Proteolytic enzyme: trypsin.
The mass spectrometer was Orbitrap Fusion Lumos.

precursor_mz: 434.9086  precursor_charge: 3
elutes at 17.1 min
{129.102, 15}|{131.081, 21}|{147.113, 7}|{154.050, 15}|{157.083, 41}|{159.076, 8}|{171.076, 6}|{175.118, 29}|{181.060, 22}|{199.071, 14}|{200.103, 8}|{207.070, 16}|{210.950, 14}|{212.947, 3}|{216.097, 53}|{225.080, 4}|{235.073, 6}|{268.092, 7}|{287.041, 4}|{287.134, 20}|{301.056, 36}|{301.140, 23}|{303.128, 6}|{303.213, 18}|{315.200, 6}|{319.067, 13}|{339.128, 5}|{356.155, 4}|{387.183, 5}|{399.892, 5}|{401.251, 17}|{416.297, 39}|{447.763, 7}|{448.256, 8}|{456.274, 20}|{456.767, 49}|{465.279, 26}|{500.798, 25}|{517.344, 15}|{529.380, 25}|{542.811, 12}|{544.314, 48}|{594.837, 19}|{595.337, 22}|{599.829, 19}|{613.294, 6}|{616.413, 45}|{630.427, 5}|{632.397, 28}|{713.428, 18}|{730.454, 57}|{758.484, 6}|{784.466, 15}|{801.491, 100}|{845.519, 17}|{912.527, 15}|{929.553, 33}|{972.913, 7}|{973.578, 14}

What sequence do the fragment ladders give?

The precursor is at m/z 434.9086, its charge is 3+, and its neutral mass is 1301.704 Da.

The y ions, taken from the C-terminus, build up from water plus a proton (19.018):
y1 175.118: +156.100 = R
y2 303.213: +128.095 = K
y3 416.297: +113.084 = L/I
y4 529.380: +113.083 = L/I
y5 616.413: +87.033 = S
y6 730.454: +114.041 = N
y7 801.491: +71.037 = A
y8 929.553: +128.062 = Q
Last y ion to whole peptide (MH+): 373.16 = an unresolved gap

b series, N-terminal end first, starting from the mass of a proton (1.007):
b2 216.097: +215.090 = a mass that would fit N + T, or Q + S
b3 303.128: +87.031 = S

The complement of y 929.553 lies 71.04 from b 303.128: A

Result: <gap 215.090>SAQANSLLKR, incomplete where a mass is shown. L = Leu or Ile.

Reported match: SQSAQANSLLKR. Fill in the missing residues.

- SQ: calculated 215.091, observed 215.090
Peptide mass: 1301.705 Da (calculated).

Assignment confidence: 0.99
Labelled peaks: 175.118 [y1]; 303.213 [y2]; 416.297 [y3]; 529.380 [y4]; 616.413 [y5]; 730.454 [y6]; 801.491 [y7]; 401.251 [y7²⁺]; 929.553 [y8]; 465.279 [y8²⁺]; 500.798 [y9²⁺]; 544.314 [y10²⁺]; 216.097 [b2]; 303.128 [b3]; 713.428 [y6-NH3]; 784.466 [y7-NH3]; 912.527 [y8-NH3]; 456.274 [y8-H2O²⁺]; 456.767 [y8-NH3²⁺]; 599.829 [y11-NH3²⁺]; 199.071 [b2-NH3]; 356.155 [b4-H2O]; 131.081 [internal SA-CO]; 159.076 [internal SA]; 200.103 [internal AQ]; 287.134 [internal QSA]